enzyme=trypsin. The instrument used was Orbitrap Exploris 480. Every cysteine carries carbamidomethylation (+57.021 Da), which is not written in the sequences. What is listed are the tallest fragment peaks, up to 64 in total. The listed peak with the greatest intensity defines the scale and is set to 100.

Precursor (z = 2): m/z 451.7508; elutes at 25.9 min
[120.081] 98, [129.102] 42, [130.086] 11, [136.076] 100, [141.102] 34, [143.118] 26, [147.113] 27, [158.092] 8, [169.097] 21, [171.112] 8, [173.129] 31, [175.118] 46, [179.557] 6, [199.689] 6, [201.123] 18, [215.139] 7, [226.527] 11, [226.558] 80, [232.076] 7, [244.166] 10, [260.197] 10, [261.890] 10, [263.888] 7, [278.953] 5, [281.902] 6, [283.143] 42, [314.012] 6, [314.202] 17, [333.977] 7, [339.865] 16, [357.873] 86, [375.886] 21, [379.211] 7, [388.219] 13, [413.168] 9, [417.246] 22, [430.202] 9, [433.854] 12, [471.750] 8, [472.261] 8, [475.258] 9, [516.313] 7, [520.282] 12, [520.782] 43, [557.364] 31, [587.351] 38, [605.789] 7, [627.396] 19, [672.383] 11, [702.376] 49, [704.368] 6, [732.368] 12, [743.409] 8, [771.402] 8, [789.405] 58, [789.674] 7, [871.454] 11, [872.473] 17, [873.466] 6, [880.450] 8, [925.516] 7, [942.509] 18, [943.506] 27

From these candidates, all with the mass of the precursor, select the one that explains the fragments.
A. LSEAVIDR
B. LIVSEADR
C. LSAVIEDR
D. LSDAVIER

LSDAVIER, candidate D. Per candidate, the matched b and y ions number 4 for A, 2 for B, 4 for C and 7 for D.

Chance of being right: 0.99
Annotated peaks: y1-NH3 158.092; a2 173.129; y1 175.118; b2 201.123; y3 417.246; y4 516.313; y5 587.351; y6 702.376; y7-H2O 771.402; y7 789.405